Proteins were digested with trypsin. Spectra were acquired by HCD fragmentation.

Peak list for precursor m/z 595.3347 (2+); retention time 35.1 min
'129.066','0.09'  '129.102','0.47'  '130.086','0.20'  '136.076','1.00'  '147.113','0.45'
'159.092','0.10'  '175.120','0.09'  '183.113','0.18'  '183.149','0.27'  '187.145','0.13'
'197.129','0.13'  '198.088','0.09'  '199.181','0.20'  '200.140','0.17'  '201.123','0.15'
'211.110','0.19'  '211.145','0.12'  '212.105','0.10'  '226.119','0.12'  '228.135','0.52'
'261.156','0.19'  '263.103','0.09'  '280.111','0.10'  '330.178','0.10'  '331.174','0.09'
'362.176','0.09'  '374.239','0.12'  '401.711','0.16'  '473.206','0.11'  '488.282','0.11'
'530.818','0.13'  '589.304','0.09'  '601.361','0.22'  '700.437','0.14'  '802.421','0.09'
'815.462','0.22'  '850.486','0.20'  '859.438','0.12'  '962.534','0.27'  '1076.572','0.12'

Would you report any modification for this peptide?
None.

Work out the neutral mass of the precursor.
1188.655 Da; that is (m/z − 1.00728) times 2.

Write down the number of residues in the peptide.
10 residues long.

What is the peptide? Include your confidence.
LNFDVLNINK (0.99)

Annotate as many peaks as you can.
b2+ 228.135, y1-H2O+ 129.102, y1+ 147.113, y8+ 962.534, y5+ 601.361, y7+ 815.462, y1-NH3+ 130.086, b2-NH3+ 211.110, y2+ 261.156, a2+ 200.140, y6+ 700.437, y9+ 1076.572, y3+ 374.239, y4+ 488.282, b4-NH3+ 473.206, b5+ 589.304, internal-FD 263.103

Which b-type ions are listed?
b2 and b5.

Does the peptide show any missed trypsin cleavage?
Zero.